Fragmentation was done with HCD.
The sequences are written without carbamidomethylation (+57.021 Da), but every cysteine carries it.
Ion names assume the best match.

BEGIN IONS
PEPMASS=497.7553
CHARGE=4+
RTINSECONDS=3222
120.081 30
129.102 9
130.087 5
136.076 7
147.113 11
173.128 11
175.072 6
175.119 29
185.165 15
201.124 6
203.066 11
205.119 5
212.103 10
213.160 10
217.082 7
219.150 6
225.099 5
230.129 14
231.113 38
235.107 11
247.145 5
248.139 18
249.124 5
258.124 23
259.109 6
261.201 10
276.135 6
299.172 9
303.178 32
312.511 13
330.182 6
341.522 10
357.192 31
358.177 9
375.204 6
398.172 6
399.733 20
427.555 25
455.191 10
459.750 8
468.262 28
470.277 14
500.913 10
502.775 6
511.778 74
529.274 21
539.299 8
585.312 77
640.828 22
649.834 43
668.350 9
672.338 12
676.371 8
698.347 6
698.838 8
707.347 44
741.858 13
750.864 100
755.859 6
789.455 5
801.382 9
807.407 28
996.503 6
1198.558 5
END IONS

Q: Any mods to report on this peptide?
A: No, nothing to report.

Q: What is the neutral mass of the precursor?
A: Neutral mass = 4 × (m/z − 1.00728) = 1986.992 Da.

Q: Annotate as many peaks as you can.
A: 175.119 -> y1 +R; 303.178 -> y2 +Q; 529.274 -> y4 +PE; 399.733 -> y6²⁺ +LR; 468.262 -> y7²⁺ +H; 312.511 -> y7³⁺; 511.778 -> y8²⁺ +S; 341.522 -> y8³⁺; 585.312 -> y9²⁺ +F; 649.834 -> y10²⁺ +E; 707.347 -> y11²⁺ +D; 750.864 -> y12²⁺ +S; 500.913 -> y12³⁺; 807.407 -> y13²⁺ +L; 276.135 -> b2 +QF; 375.204 -> b3 +V; 668.350 -> y5-NH3; 459.750 -> y7-NH3²⁺; 502.775 -> y8-H2O²⁺; 640.828 -> y10-H2O²⁺; 698.347 -> y11-H2O²⁺; 698.838 -> y11-NH3²⁺; 741.858 -> y12-H2O²⁺; 258.124 -> b2-H2O; 259.109 -> b2-NH3; 357.192 -> b3-H2O; 358.177 -> b3-NH3; 470.277 -> b4-H2O; 672.338 -> b6-H2O; 801.382 -> b7-H2O; 248.139 -> a2; 173.128 -> int(LS-CO); 175.072 -> int(SD-CO); 185.165 -> int(VL-CO); 201.124 -> int(LS); 203.066 -> int(SD); 213.160 -> int(VL); 219.150 -> int(FV-CO); 225.099 -> int(SH); 235.107 -> int(FS); 247.145 -> int(FV); 120.081 -> immonium F

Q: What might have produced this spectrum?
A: QFVLSDEFSHLRPEQR
Conf.: high, 99%
Other contenders: none close

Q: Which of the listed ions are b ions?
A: b2 and b3.

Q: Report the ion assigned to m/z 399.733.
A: It is y6²⁺ at m/z 399.733: the last 6 residues (LRPEQR), charge 2+.

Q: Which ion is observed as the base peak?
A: You are looking at y12²⁺ at m/z 750.864, which corresponds to the last 12 residues (SDEFSHLRPEQR), charge 2+.

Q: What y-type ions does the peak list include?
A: y1, y2, y4, y6, y7, y8, y9, y10, y11, y12 and y13.